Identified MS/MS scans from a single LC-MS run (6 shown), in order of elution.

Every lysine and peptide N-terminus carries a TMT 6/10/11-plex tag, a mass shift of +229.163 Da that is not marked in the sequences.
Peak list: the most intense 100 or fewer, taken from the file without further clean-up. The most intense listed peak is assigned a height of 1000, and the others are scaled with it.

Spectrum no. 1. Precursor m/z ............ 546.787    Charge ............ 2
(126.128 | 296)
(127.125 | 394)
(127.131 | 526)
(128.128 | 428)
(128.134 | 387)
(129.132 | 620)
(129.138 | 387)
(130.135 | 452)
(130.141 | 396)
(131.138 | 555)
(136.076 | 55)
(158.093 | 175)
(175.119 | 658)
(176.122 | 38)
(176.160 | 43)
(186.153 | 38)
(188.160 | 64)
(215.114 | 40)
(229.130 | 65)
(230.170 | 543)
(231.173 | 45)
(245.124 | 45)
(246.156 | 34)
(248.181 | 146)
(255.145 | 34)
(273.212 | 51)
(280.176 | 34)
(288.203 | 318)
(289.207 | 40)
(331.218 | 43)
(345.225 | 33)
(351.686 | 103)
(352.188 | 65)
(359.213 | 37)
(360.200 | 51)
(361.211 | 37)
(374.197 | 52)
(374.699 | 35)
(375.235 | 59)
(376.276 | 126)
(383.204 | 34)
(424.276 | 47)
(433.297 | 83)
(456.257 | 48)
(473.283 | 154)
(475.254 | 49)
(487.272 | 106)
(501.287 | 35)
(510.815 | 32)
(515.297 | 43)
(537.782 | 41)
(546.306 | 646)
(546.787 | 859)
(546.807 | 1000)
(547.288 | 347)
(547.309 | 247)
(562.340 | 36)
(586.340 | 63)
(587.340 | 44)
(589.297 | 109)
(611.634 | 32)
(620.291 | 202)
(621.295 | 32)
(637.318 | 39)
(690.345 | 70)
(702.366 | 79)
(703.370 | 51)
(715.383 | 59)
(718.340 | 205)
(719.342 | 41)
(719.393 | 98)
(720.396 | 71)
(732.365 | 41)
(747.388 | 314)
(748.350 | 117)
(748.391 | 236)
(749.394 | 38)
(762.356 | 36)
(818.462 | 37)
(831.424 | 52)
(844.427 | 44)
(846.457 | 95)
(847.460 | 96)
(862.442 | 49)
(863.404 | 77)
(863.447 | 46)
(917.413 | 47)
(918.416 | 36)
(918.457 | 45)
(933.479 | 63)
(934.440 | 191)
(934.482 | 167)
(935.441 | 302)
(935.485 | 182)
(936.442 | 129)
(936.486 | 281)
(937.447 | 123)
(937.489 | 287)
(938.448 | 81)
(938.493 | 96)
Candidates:
  MNNELSR 0.98
What each peak is: 126.128 = tag reporter | 127.125 = tag reporter | 127.131 = tag reporter | 128.128 = tag reporter | 128.134 = tag reporter | 129.132 = tag reporter | 129.138 = tag reporter | 130.135 = tag reporter | 130.141 = tag reporter | 131.138 = tag reporter | 158.093 = y1-NH3 | 175.119 = y1 | 176.122 = y1 iso1 | 230.170 = whole tag | 231.173 = whole tag iso1 | 245.124 = y2-NH3 | 361.211 = b1 | 375.235 = y3 | 475.254 = b2 | 537.782 = p-H2O^2 | 546.787 = p^2 | 547.288 = p^2 iso1 | 589.297 = b3 | 690.345 = a4 | 718.340 = b4 | 719.342 = b4 iso1 | 732.365 = y6 | 831.424 = b5 | 918.457 = b6

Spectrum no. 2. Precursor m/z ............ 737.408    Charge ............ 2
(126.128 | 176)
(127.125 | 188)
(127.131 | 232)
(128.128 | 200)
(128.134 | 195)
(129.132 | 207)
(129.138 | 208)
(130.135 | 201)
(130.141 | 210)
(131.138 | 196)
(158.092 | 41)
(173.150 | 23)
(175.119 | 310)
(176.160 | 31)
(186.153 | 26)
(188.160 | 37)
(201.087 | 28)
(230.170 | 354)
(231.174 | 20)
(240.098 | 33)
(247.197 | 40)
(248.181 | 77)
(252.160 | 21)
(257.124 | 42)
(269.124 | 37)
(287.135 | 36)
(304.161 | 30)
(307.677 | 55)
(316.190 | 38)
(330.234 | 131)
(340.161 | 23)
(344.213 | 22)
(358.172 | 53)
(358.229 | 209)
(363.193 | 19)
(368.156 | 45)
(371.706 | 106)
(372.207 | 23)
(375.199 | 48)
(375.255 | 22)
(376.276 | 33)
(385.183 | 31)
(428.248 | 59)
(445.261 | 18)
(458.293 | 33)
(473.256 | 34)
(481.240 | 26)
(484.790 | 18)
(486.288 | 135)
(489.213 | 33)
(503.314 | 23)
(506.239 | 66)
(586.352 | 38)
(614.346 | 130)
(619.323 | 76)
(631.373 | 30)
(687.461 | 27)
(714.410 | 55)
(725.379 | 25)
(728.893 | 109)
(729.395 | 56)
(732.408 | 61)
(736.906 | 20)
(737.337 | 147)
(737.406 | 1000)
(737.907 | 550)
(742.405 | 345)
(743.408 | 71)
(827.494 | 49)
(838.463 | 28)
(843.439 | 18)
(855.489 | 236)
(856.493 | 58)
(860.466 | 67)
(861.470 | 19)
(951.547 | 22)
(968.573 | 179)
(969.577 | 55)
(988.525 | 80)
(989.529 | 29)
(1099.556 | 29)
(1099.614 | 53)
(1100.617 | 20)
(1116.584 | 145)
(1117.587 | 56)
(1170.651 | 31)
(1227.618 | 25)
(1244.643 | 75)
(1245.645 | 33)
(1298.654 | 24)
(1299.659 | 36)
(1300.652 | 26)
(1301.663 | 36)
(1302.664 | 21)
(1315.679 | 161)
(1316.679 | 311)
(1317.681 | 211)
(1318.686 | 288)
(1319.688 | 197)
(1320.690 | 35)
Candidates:
  QQQQILMAER 0.99
What each peak is: 126.128 = tag reporter | 127.125 = tag reporter | 127.131 = tag reporter | 128.128 = tag reporter | 128.134 = tag reporter | 129.132 = tag reporter | 129.138 = tag reporter | 130.135 = tag reporter | 130.141 = tag reporter | 131.138 = tag reporter | 158.092 = y1-NH3 | 175.119 = y1 | 201.087 = int AE | 230.170 = whole tag | 231.174 = whole tag iso1 | 257.124 = int QQ | 287.135 = y2-NH3 | 304.161 = y2 | 330.234 = a1 | 358.172 = y3-NH3 | 358.229 = b1 | 375.199 = y3 | 385.183 = int QQQ | 458.293 = a2 | 486.288 = b2 | 489.213 = y4-NH3 | 506.239 = y4 | 586.352 = a3 | 614.346 = b3 | 619.323 = y5 | 714.410 = a4 | 725.379 = b4-NH3 | 728.893 = p-NH3^2 | 729.395 = p-NH3^2 iso1 | 732.408 = y6 | 737.406 = p^2 | 737.907 = p^2 iso1 | 742.405 = b4 | 743.408 = b4 iso1 | 827.494 = a5 | 838.463 = b5-NH3 | 843.439 = y7-NH3 | 855.489 = b5 | 856.493 = b5 iso1 | 860.466 = y7 | 861.470 = y7 iso1 | 951.547 = b6-NH3 | 968.573 = b6 | 969.577 = b6 iso1 | 988.525 = y8 | 989.529 = y8 iso1 | 1099.556 = y9-NH3 | 1099.614 = b7 | 1100.617 = b7 iso1 | 1116.584 = y9 | 1117.587 = y9 iso1 | 1170.651 = b8

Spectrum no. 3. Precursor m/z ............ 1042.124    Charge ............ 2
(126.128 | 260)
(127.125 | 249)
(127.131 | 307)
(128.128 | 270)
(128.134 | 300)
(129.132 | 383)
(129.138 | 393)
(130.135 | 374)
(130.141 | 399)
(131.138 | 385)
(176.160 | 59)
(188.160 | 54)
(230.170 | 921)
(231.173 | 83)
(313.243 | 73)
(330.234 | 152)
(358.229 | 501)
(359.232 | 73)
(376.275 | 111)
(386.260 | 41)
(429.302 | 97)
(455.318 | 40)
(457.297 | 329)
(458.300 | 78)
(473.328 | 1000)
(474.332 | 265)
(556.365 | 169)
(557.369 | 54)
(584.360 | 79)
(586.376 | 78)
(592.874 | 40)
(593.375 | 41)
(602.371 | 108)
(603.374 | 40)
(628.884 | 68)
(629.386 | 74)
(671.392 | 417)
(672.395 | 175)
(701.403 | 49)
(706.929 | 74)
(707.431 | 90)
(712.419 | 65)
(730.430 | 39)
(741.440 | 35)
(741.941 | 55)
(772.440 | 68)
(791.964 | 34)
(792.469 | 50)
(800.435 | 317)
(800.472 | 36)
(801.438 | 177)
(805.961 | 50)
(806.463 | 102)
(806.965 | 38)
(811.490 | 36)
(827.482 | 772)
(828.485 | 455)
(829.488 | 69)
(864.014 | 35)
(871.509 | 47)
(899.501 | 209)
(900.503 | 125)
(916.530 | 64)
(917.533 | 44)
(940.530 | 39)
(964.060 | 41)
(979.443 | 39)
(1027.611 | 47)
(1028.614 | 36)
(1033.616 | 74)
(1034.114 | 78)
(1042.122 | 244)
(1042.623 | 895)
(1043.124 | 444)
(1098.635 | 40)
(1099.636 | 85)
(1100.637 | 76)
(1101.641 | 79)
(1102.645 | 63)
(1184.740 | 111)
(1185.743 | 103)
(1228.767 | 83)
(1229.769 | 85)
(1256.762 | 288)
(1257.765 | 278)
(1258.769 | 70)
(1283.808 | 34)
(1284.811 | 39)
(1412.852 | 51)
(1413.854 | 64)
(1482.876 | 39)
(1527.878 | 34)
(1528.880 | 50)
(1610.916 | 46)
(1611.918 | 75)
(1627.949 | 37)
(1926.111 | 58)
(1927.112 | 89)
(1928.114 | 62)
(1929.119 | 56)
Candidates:
  QVVDEVKPQEPK 0.99
What each peak is: 126.128 = tag reporter | 127.125 = tag reporter | 127.131 = tag reporter | 128.128 = tag reporter | 128.134 = tag reporter | 129.132 = tag reporter | 129.138 = tag reporter | 130.135 = tag reporter | 130.141 = tag reporter | 131.138 = tag reporter | 230.170 = whole tag | 231.173 = whole tag iso1 | 330.234 = a1 | 358.229 = b1 | 359.232 = b1 iso1 | 376.275 = y1 | 429.302 = a2 | 455.318 = y2-H2O | 457.297 = b2 | 458.300 = b2 iso1 | 473.328 = y2 | 474.332 = y2 iso1 | 556.365 = b3 | 557.369 = b3 iso1 | 584.360 = y3-H2O | 586.376 = int EVK | 592.874 = y6^2 | 593.375 = y6^2 iso1 | 602.371 = y3 | 603.374 = y3 iso1 | 628.884 = b7^2 | 629.386 = b7^2 iso1 | 671.392 = b4 | 672.395 = b4 iso1 | 701.403 = int DEVK | 706.929 = y8^2 | 707.431 = y8^2 iso1 | 712.419 = y4-H2O | 730.430 = y4 | 741.440 = b9^2 | 741.941 = b9^2 iso1 | 772.440 = a5 | 800.435 = b5 | 801.438 = b5 iso1 | 805.961 = b10^2 | 827.482 = y5 | 828.485 = y5 iso1 | 829.488 = y5 iso2 | 871.509 = a6 | 899.501 = b6 | 900.503 = b6 iso1 | 1033.616 = p-NH3^2 | 1034.114 = p-NH3^2 iso1 | 1042.122 = p^2 | 1184.740 = y6 | 1185.743 = y6 iso1 | 1228.767 = a7 | 1229.769 = a7 iso1 | 1256.762 = b7 | 1257.765 = b7 iso1 | 1258.769 = b7 iso2 | 1283.808 = y7 | 1284.811 = y7 iso1 | 1412.852 = y8 | 1413.854 = y8 iso1 | 1527.878 = y9 | 1528.880 = y9 iso1 | 1610.916 = b10 | 1611.918 = b10 iso1

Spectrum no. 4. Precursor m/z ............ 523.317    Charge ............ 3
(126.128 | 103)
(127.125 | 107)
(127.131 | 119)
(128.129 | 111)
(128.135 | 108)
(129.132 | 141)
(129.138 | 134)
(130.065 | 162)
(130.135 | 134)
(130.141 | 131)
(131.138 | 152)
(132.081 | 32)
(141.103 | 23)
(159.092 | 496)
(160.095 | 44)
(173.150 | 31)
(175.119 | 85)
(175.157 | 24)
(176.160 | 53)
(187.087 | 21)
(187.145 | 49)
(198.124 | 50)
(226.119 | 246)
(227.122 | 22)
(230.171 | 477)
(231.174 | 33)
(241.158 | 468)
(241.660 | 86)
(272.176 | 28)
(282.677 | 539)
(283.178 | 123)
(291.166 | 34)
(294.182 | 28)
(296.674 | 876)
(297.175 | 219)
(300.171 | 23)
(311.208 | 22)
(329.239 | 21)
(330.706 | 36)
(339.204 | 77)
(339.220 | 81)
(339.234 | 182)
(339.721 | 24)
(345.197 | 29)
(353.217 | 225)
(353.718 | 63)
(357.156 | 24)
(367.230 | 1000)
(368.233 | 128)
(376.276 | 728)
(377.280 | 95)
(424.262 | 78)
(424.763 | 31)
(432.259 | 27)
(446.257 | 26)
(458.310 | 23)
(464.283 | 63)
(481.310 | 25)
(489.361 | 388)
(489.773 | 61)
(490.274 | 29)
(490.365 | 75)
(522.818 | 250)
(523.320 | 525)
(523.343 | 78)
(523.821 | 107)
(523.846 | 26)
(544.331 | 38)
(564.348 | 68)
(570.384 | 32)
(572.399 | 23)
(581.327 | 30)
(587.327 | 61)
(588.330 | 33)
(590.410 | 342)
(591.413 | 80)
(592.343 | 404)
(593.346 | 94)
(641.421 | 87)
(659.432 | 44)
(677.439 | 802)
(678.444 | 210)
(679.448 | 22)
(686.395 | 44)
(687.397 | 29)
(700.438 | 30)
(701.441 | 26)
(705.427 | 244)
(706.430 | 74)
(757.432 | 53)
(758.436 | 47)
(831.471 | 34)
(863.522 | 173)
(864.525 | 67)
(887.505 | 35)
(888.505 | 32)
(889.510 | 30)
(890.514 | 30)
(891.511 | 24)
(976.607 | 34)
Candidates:
  HPQLWSTIK 0.99
What each peak is: 126.128 = tag reporter | 127.125 = tag reporter | 127.131 = tag reporter | 128.129 = tag reporter | 128.135 = tag reporter | 129.132 = tag reporter | 129.138 = tag reporter | 130.135 = tag reporter | 130.141 = tag reporter | 131.138 = tag reporter | 159.092 = imm(W) | 160.095 = imm(W) iso1 | 198.124 = int PQ-CO | 226.119 = int PQ | 227.122 = int PQ iso1 | 230.171 = whole tag | 231.174 = whole tag iso1 | 272.176 = int LW-CO | 296.674 = b3^2 | 297.175 = b3^2 iso1 | 300.171 = int LW | 339.204 = int PQL | 339.234 = a1 | 353.217 = b4^2 | 353.718 = b4^2 iso1 | 367.230 = b1 | 368.233 = b1 iso1 | 376.276 = y1 | 377.280 = y1 iso1 | 432.259 = y5^2 | 446.257 = b5^2 | 464.283 = b2 | 489.361 = y2 | 489.773 = b6^2 | 490.274 = b6^2 iso1 | 490.365 = y2 iso1 | 523.320 = p^3 | 564.348 = a3 | 572.399 = y3-H2O | 590.410 = y3 | 591.413 = y3 iso1 | 592.343 = b3 | 593.346 = b3 iso1 | 659.432 = y4-H2O | 677.439 = y4 | 678.444 = y4 iso1 | 679.448 = y4 iso2 | 705.427 = b4 | 706.430 = b4 iso1 | 863.522 = y5 | 864.525 = y5 iso1 | 976.607 = y6
Probable co-eluting peptide: DLEVALR (2+, m/z 522.82): 175.119 = y1 | 458.310 = y4 | 587.327 = b3 | 686.395 = b4 | 700.438 = y6 | 757.432 = b5

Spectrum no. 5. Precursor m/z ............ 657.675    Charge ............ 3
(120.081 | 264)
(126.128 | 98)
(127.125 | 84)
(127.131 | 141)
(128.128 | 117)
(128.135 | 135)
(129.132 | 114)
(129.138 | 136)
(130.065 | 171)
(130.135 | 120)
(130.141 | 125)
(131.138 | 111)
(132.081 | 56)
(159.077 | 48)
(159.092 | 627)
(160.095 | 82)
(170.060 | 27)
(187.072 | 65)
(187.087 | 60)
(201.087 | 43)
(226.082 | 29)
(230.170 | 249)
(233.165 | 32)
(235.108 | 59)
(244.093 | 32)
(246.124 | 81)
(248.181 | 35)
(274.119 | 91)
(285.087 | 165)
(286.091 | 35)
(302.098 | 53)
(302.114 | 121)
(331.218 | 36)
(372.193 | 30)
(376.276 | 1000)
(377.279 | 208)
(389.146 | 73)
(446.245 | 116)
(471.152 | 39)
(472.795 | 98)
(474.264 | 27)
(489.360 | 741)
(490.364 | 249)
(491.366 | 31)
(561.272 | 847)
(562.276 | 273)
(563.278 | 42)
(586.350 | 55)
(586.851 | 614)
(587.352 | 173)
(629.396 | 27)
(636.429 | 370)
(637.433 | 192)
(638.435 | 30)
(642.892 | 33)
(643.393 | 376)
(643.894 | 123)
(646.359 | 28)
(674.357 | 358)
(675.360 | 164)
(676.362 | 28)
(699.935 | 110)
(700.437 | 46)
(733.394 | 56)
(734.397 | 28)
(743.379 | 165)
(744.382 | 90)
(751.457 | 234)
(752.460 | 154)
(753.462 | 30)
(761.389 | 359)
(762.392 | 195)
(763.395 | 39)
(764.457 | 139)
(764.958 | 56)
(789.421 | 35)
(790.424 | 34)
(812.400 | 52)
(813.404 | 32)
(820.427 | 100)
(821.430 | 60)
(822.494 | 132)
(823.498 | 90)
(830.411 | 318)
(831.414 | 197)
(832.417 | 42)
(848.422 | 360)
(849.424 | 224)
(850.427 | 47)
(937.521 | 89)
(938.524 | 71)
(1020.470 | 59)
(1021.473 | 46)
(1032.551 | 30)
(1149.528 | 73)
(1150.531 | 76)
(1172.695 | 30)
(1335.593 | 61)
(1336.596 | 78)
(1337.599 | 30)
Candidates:
  TDDISSWDADFLK 0.99
What each peak is: 120.081 = imm(F) | 126.128 = tag reporter | 127.125 = tag reporter | 127.131 = tag reporter | 128.128 = tag reporter | 128.135 = tag reporter | 129.132 = tag reporter | 129.138 = tag reporter | 130.135 = tag reporter | 130.141 = tag reporter | 131.138 = tag reporter | 159.077 = int DA-CO | 159.092 = imm(W) | 160.095 = imm(W) iso1 | 187.072 = int DA | 230.170 = whole tag | 246.124 = int SW-CO | 274.119 = int SW | 302.098 = int DAD | 302.114 = int WD | 331.218 = b1 | 376.276 = y1 | 377.279 = y1 iso1 | 389.146 = int SWD | 446.245 = b2 | 489.360 = y2 | 490.364 = y2 iso1 | 491.366 = y2 iso2 | 561.272 = b3 | 562.276 = b3 iso1 | 563.278 = b3 iso2 | 636.429 = y3 | 637.433 = y3 iso1 | 638.435 = y3 iso2 | 646.359 = a4 | 674.357 = b4 | 675.360 = b4 iso1 | 676.362 = b4 iso2 | 733.394 = a5 | 734.397 = a5 iso1 | 743.379 = b5-H2O | 744.382 = b5-H2O iso1 | 751.457 = y4 | 752.460 = y4 iso1 | 753.462 = y4 iso2 | 761.389 = b5 | 762.392 = b5 iso1 | 763.395 = b5 iso2 | 820.427 = a6 | 821.430 = a6 iso1 | 822.494 = y5 | 823.498 = y5 iso1 | 830.411 = b6-H2O | 831.414 = b6-H2O iso1 | 832.417 = b6-H2O iso2 | 848.422 = b6 | 849.424 = b6 iso1 | 850.427 = b6 iso2 | 937.521 = y6 | 938.524 = y6 iso1 | 1149.528 = b8 | 1150.531 = b8 iso1 | 1335.593 = b10 | 1336.596 = b10 iso1 | 1337.599 = b10 iso2

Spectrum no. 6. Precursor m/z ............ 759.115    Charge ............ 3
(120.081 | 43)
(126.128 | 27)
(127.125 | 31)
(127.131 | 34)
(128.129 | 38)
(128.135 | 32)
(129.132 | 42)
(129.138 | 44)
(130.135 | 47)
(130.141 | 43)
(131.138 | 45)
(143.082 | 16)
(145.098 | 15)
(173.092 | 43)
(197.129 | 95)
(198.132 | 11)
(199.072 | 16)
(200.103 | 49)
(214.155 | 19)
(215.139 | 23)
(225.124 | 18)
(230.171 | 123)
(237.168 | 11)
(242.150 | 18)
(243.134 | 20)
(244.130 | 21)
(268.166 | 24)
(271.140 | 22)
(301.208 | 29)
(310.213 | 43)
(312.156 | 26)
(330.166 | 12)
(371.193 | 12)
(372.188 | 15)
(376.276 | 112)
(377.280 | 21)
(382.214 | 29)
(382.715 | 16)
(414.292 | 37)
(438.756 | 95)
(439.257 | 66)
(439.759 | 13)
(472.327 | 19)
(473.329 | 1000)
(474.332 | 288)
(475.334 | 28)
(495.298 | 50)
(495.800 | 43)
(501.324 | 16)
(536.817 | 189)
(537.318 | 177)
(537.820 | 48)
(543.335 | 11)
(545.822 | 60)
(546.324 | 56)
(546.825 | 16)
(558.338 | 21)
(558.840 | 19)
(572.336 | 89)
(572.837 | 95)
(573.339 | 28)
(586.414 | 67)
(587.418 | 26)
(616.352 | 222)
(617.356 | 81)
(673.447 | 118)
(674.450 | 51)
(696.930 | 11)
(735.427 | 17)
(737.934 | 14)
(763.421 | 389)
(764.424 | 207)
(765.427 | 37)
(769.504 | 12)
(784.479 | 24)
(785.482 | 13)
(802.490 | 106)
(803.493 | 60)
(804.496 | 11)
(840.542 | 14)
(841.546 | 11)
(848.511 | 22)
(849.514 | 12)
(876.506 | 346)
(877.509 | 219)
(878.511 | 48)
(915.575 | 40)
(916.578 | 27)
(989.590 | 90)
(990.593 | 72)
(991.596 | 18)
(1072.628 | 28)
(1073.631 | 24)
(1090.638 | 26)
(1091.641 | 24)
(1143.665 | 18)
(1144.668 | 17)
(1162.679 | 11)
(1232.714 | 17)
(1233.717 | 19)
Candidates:
  AISDFLLTAAQLESLPK 0.99
What each peak is: 120.081 = imm(F) | 126.128 = tag reporter | 127.125 = tag reporter | 127.131 = tag reporter | 128.129 = tag reporter | 128.135 = tag reporter | 129.132 = tag reporter | 129.138 = tag reporter | 130.135 = tag reporter | 130.141 = tag reporter | 131.138 = tag reporter | 143.082 = int AA | 145.098 = int TA-CO | 173.092 = int TA | 197.129 = int LT-H2O | 198.132 = int LT-H2O iso1 | 200.103 = int AQ | 214.155 = int QL-CO | 215.139 = int LT | 225.124 = int LE-H2O | 230.171 = whole tag | 237.168 = y2^2 | 242.150 = int QL | 243.134 = int LE | 244.130 = int TAA | 271.140 = int AAQ | 301.208 = b1 | 312.156 = int LES-H2O | 330.166 = int LES | 371.193 = int QLE | 372.188 = int TAAQ | 376.276 = y1 | 377.280 = y1 iso1 | 414.292 = b2 | 473.329 = y2 | 474.332 = y2 iso1 | 475.334 = y2 iso2 | 501.324 = b3 | 586.414 = y3 | 587.418 = y3 iso1 | 616.352 = b4 | 617.356 = b4 iso1 | 673.447 = y4 | 674.450 = y4 iso1 | 735.427 = a5 | 763.421 = b5 | 764.424 = b5 iso1 | 765.427 = b5 iso2 | 784.479 = y5-H2O | 785.482 = y5-H2O iso1 | 802.490 = y5 | 803.493 = y5 iso1 | 804.496 = y5 iso2 | 848.511 = a6 | 849.514 = a6 iso1 | 876.506 = b6 | 877.509 = b6 iso1 | 878.511 = b6 iso2 | 915.575 = y6 | 916.578 = y6 iso1 | 989.590 = b7 | 990.593 = b7 iso1 | 991.596 = b7 iso2 | 1072.628 = b8-H2O | 1073.631 = b8-H2O iso1 | 1090.638 = b8 | 1091.641 = b8 iso1 | 1143.665 = b9-H2O | 1144.668 = b9-H2O iso1 | 1232.714 = b10 | 1233.717 = b10 iso1

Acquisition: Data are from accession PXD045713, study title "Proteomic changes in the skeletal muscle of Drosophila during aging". The sample was sourced from Drosophila melanogaster. Recorded for this sample: run type: fraction series; strain: w1118; material: thorax (skeletal muscle), male; mixed conditions: age 1 week and 8 weeks; fraction: 11. The protease here was trypsin. MS instrument: Orbitrap Fusion | fragmentation: HCD.